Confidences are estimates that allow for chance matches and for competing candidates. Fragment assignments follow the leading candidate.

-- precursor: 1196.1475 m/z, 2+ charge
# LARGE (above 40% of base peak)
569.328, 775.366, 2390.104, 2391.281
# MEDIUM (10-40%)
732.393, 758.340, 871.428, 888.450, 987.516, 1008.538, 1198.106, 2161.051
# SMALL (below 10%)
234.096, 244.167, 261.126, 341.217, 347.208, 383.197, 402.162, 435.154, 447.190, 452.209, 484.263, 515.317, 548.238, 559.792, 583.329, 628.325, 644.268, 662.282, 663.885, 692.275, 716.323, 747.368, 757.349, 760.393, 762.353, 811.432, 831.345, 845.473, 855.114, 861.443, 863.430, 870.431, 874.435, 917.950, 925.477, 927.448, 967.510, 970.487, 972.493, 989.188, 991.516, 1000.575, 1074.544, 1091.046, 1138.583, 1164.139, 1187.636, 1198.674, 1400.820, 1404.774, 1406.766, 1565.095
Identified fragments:
ion	m/z
y2	244.17
b2	261.13
internal NIL	341.22
internal DATN	402.16
internal M(ox)DAT	435.15
b4	447.19
b5	548.24
y5	569.33
b6-H2O	644.27
b6	662.28
y6	732.39
a7	747.37
b7-H2O	757.35
b7-NH3	758.34
b7	775.37
y7	845.47
b8-H2O	870.43
b8-NH3	871.43
b8	888.45
b9-NH3	970.49
b9	987.52
y8-NH3	991.52
y8	1008.54
b10	1074.54
precursor-CH4SO^2+	1164.14
precursor-NH3^2+	1187.64
y12	1404.77
precursor	2391.28
Proposed sequence: IM(ox)DATNILVSPLVYLYPDIPK - confident, 99%
Monoisotopic mass: 2390.2807 Da; Error: -0.1 ppm; Intensity explained: 59%; Cleavages seen: 13 of 20; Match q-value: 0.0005; From protein: Signal transducer and activator of transcription 3 (Stat3, P42227); Protein positions: 659-679; Taxon: Mus musculus; Precursor neutral mass: 2390.280 Da

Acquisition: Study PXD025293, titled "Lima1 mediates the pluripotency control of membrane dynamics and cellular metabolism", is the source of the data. Organism(s): Mus musculus. Recorded for this sample: treatment: proximity-dependent biotinylation of Lima1 interactors; extract: anti-biotin antibody enrichment of biotinylated peptides. Proteins were proteolysed with trypsin. Recorded on timsTOF Pro. The peak lists were processed by MaxQuant, which moves fragments of known charge to their 1+ m/z.